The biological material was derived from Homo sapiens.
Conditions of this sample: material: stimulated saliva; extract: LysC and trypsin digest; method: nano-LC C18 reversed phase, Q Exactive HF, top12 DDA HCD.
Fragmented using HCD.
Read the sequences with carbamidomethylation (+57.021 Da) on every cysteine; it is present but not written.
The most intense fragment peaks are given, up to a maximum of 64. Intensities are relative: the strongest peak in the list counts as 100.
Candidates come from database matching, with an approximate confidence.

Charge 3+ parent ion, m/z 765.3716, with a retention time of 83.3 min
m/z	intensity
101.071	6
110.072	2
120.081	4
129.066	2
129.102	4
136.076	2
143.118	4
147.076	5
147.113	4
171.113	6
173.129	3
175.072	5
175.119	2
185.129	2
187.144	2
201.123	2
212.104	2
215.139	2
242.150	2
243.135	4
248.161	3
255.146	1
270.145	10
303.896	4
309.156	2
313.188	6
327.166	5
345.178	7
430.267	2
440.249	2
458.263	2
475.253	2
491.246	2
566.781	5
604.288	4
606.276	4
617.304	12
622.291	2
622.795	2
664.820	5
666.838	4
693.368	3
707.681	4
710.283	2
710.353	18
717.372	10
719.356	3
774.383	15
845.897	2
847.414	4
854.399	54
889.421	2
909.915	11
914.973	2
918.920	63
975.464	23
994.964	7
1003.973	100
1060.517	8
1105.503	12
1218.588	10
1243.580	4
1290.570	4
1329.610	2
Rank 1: SSIGLECQSVTSRGDLATCPR (99%)
Modified residues: only the fixed ones | Formula: C91H156N30O35S2 | Error: +6.0 ppm | Share of listed intensity explained: 79% | Backbone bonds with an ion: 14 of 20 | Source protein: Resistin (RETN, Q9HD89) | Location: 45-65 | Organism: Homo sapiens | Observed mass: 2293.093 Da
Matched peaks: 101.071 imm. Q | 143.118 int. IG-CO | 147.076 a2 | 171.113 int. IG | 173.129 int. SI-CO | 175.072 b2 | 175.119 y1 | 201.123 int. SI | 215.139 int. LE-CO | 243.135 int. LE | 255.146 y2-NH3 | 270.145 b3-H2O | 327.166 b4-H2O | 345.178 b4 | 430.267 a5 | 440.249 b5-H2O | 458.263 b5 | 566.781 y10++ | 604.288 y5 | 617.304 y11++ | 666.838 y12++ | 710.353 y13++ | 717.372 y6 | 774.383 y14++ | 854.399 y15++ | 889.421 y8 | 909.915 y16-H2O++ | 918.920 y16++ | 975.464 y17++ | 994.964 y18-H2O++ | 1003.973 y18++ | 1060.517 y19++
Probable second peptide in the scan: IAQLEEQLDNETK/2 at m/z 765.89, with 147.113 y1 | 185.129 b2 | 248.161 y2 | 313.188 b3 | 491.246 y4 | 606.276 y5 | 719.356 y6 | 847.414 y7 | 1105.503 y9 | 1218.588 y10